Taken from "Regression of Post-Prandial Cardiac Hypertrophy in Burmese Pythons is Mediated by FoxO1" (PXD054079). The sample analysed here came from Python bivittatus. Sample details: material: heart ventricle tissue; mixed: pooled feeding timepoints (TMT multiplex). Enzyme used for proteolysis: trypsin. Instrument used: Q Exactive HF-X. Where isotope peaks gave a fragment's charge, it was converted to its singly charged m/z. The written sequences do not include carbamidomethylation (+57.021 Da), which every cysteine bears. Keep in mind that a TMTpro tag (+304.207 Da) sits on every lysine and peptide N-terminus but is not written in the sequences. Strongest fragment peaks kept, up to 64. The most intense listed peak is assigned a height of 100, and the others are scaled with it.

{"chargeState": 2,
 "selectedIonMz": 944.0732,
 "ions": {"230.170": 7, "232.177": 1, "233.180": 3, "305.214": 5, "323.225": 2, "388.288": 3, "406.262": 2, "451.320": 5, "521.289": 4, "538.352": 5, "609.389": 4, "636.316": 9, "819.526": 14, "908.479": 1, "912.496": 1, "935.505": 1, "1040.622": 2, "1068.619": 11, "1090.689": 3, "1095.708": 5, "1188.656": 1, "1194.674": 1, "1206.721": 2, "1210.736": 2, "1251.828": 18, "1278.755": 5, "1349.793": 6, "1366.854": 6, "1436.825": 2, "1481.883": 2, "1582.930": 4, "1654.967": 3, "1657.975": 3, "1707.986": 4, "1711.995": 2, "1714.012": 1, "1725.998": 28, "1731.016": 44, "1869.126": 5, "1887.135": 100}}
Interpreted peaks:
* 451.32 = y(1) +K
* 538.35 = y(2) +S
* 609.39 = y(3) +A
* 819.53 = y(5) +PL
* 1251.83 = y(6) +K
* 1366.85 = y(7) +D
* 1481.88 = y(8) +D
* 406.26 = b(1) +T
* 521.29 = b(2) +D
* 636.32 = b(3) +D
* 1068.62 = b(4) +K
* 1278.76 = b(6) +PL
* 1349.79 = b(7) +A
* 1436.83 = b(8) +S
* 1040.62 = a(4)
* 1887.14 = precursor
* 305.21 = intact tag
Call: TDDKPLASK
Certainty: 0.99
Alternatives: none found
Modifications: only the fixed ones; Calculated monoisotopic mass: 1886.1295 Da; Precursor error: +1.3 ppm; Share of listed intensity explained: 61%; Bonds covered: 7 of 8